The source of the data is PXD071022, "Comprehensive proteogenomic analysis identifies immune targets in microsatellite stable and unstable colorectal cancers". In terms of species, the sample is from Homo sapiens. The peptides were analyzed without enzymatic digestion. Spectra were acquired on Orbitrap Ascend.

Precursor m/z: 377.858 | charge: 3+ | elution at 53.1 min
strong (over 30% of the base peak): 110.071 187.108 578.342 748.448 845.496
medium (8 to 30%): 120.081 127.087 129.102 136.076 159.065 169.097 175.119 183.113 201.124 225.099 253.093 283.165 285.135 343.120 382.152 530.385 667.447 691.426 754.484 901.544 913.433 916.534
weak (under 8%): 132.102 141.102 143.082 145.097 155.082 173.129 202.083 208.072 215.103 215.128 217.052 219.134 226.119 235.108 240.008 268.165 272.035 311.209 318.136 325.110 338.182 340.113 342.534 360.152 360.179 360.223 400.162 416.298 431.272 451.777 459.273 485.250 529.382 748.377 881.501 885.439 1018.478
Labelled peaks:
132.10  y1
219.13  y2
253.09  b2
400.16  b3
913.43  b7
201.12  y2-H2O
338.18  y3-H2O
485.25  y4-H2O
382.15  b3-H2O
225.10  a2
885.44  a7
110.07  imm(H)
120.08  imm(F)
Peptide: HDFTKFHSL
Estimated confidence: 0.98
Calculated mass: 1130.5509 Da
Share of listed intensity explained: 21%
Cleavages seen: 4 of 8
Protein match: EH domain-containing protein 2 (EHD2, Q9NZN4)
Order taken from the database: H1-D2, T4-H7